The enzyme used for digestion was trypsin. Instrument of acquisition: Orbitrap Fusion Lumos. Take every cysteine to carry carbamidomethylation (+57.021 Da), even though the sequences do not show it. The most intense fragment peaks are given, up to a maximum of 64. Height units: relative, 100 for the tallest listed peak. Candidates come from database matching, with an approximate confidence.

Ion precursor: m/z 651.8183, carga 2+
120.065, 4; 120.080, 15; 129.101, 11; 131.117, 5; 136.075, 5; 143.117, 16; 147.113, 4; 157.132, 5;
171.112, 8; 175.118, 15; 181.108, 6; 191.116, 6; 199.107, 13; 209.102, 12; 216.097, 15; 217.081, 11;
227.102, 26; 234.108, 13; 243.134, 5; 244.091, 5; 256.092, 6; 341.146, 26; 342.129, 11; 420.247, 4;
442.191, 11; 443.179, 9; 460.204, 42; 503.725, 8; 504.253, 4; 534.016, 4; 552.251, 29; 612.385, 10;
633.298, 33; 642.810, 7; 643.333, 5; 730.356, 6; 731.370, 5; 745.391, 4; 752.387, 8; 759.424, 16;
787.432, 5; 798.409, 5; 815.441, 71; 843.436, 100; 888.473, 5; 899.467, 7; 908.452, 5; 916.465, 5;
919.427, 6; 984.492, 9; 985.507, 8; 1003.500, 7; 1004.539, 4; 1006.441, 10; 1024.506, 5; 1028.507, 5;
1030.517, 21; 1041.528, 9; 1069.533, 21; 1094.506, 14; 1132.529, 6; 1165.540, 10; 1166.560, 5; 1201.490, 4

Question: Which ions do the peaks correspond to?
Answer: 120.065: y1 +T | 234.108: y2 +N | 460.204: y4 +PE | 504.253: b4 | 633.298: b5 +E | 730.356: b6 +P | 843.436: b7 +L | 1069.533: b9 +PE | 216.097: y2-H2O | 217.081: y2-NH3 | 442.191: y4-H2O | 443.179: y4-NH3 | 815.441: a7 | 642.810: parent-H2O^2+ | 341.146: PEN internal | 120.080: imm. F

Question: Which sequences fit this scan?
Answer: RFEAEPLPENT (99%)

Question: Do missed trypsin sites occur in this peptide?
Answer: After R1; 1 in total.

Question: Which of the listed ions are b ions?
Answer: b4, b5, b6, b7 and b9.

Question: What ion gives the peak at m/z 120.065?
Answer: The annotation at m/z 120.065 is y1, which stands for the last residue (T), charge 1+.